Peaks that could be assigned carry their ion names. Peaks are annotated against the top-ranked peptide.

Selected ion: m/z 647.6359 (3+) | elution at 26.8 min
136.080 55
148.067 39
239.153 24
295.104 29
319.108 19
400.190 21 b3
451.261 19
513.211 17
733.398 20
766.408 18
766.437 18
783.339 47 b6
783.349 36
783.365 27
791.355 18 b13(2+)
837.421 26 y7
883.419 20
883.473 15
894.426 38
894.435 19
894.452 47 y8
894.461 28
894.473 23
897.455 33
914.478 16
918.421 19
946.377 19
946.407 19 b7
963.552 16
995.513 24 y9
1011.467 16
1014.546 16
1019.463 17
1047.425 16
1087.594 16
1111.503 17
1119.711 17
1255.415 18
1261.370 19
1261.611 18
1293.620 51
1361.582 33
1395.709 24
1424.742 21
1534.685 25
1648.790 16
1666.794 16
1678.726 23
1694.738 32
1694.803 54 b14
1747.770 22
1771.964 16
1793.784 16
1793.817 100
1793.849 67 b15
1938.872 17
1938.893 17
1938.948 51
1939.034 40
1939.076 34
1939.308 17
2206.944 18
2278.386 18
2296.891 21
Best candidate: NERYYGYTGAFRCLVE (confident, 99%)
Chemical formula: C87H125N23O26S | Monoisotopic mass: 1939.8887 Da | Matched intensity: 19% | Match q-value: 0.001 | Taxon: Bos taurus | Measured neutral mass: 1939.886 Da | Stretches of unproven order: N1-R3, Y4-G6, A10-C13

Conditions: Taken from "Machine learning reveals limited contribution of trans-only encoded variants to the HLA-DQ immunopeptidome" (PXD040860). The biological material was derived from Homo sapiens. Sample conditions: run type: fraction series; strain: IHW09052; material: HLA-homozygous B lymphoblastoid cells; medium: RPMI with 15% fetal bovine serum and sodium pyruvate; extract: HLA-DQ-bound peptides (SPVL3 antibody affinity eluate); fraction: RP-HPLC fraction 23. The peptides went into the measurement without being digested by a protease. Acquired on TripleTOF 5600.